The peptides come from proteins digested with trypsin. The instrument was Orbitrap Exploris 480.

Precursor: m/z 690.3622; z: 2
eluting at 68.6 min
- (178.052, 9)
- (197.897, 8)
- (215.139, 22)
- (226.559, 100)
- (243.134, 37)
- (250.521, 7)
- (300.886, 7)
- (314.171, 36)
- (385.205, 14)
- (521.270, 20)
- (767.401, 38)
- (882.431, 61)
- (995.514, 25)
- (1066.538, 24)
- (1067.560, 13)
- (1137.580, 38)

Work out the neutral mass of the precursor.
1378.710 Da, which is the difference m/z − 1.00728 multiplied by 2.

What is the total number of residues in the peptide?
13 residues.

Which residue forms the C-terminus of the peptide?
Residue: arginine (R).

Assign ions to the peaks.
521.27 [y5], 767.40 [y7 +FV], 882.43 [y8 +D], 995.51 [y9 +I], 1066.54 [y10 +A], 1137.58 [y11 +A], 243.13 [b2 +IE], 314.17 [b3 +A], 385.21 [b4 +A], 215.14 [a2]

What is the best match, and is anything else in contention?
{"IEAAIDFVTSTGR": "99%"}

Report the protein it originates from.
Carbamate kinase (arcC, A0A832IJB1, Fervidobacterium pennivorans), residues 275 to 287; the same sequence is also encoded elsewhere (other genes: 2).

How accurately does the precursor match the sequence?
The error is +0.4 ppm, given a calculated m/z of 690.3619.

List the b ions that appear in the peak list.
b2, b3 and b4.